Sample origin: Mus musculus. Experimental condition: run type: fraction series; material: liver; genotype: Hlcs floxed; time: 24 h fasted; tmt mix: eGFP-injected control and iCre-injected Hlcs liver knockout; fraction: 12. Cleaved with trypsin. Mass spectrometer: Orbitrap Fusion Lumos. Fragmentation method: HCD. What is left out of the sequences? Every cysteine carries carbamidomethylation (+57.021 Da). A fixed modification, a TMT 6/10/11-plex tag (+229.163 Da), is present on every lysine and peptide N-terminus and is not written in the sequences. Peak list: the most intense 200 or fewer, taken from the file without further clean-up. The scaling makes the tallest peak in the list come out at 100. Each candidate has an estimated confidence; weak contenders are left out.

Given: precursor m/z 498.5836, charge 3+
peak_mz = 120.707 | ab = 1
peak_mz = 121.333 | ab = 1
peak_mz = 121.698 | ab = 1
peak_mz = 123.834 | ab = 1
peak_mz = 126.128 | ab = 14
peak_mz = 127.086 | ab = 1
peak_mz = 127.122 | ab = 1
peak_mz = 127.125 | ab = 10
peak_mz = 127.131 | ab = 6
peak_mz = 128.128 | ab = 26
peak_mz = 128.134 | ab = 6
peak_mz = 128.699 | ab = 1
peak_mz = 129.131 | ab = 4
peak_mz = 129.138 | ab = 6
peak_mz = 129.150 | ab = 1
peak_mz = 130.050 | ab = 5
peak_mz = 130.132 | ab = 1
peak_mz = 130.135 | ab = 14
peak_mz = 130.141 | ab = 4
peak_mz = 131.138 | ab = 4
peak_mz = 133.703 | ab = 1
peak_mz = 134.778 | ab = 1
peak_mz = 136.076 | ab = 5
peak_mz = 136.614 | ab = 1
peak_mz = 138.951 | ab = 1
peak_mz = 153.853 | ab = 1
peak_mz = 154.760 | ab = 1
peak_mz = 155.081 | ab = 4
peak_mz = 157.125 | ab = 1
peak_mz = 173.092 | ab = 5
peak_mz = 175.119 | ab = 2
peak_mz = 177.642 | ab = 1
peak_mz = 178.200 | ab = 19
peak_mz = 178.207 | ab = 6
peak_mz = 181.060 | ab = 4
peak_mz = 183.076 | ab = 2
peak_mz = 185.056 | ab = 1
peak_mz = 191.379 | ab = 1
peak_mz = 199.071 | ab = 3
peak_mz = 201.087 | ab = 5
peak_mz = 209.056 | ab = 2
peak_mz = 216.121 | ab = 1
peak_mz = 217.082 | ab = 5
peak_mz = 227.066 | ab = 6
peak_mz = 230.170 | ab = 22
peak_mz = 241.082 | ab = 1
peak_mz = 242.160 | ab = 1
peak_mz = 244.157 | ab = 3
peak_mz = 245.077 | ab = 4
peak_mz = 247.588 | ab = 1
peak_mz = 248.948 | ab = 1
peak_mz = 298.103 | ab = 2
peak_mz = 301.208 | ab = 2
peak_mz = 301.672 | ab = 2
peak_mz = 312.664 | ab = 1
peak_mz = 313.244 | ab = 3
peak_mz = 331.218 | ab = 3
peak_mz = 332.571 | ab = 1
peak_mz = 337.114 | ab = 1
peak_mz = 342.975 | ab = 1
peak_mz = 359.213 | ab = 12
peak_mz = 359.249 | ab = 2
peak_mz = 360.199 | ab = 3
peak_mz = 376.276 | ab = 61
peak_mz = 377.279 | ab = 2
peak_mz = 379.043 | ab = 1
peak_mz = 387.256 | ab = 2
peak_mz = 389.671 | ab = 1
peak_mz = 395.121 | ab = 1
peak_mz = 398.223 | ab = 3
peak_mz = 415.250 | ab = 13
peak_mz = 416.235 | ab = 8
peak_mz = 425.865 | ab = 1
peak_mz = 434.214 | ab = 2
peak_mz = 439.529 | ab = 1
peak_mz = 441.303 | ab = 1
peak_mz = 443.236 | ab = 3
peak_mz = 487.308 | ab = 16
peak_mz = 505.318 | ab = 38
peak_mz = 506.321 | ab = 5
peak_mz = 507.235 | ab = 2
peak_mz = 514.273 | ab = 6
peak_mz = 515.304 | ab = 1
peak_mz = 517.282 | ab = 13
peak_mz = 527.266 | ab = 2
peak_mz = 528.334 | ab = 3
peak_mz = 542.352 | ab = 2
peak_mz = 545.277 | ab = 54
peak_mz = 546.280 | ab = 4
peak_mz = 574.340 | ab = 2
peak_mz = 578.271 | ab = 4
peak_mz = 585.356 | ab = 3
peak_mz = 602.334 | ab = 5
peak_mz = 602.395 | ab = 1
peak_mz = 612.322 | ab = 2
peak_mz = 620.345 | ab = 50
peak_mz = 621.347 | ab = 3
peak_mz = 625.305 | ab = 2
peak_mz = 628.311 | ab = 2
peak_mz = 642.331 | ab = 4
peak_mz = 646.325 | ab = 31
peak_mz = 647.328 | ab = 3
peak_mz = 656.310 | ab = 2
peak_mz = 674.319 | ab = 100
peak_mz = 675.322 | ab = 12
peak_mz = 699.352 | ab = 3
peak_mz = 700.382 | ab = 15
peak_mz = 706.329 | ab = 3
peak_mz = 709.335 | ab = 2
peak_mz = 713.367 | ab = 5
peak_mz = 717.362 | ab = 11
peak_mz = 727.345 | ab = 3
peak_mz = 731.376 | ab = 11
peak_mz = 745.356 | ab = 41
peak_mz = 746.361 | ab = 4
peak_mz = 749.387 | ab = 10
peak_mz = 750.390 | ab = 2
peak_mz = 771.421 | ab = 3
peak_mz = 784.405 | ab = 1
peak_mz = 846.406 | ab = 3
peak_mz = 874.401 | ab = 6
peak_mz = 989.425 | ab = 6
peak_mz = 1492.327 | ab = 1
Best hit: EGEEAEDEK
Confidence: 0.99
Chemical formula: C56[13C]8H102N12[15N]2O26; Calculated monoisotopic mass: 1492.7299 Da; Precursor error: -0.6 ppm; Intensity explained: 78%; From protein: Trem-like transcript 1 protein (Treml1, Q8K558); Residues: 132-140; Taxon: Mus musculus; Stretches of unproven order: none
Ion assignments: b4 at 674.32, y1 at 376.28, b3 at 545.28, y3 at 620.35, b5 at 745.36, y2 at 505.32, a4 at 646.33, reporter ion at 128.13, whole tag at 230.17, y2-H2O at 487.31, reporter ion at 126.13, reporter ion at 130.14, a3 at 517.28, b4 M+1 at 675.32, b1 at 359.21, y4-H2O at 731.38, a5 at 717.36, y4 at 749.39, reporter ion at 127.13, b2 at 416.24, ED-H2O internal at 227.07, reporter ion at 128.13, b7 at 989.43, reporter ion at 129.14, reporter ion at 127.13, b6 at 874.40, ED-CO internal at 217.08, EA internal at 201.09, y3-H2O at 602.33, EA-CO internal at 173.09, y2 M+1 at 506.32, ED internal at 245.08, b5 M+1 at 746.36, b3 M+1 at 546.28, reporter ion at 130.14, reporter ion at 129.13, reporter ion at 131.14, y2-H2O^2+ at 244.16, a4 M+1 at 647.33, a6 at 846.41, b5-H2O at 727.35, a1 at 331.22, y3 M+1 at 621.35, b2-H2O at 398.22, b4-H2O at 656.31, EA-H2O internal at 183.08, b3-H2O at 527.27, y1 M+1 at 377.28, y4 M+1 at 750.39, y3-H2O^2+ at 301.67, y1-NH3 at 359.25, reporter ion at 130.13, reporter ion at 127.12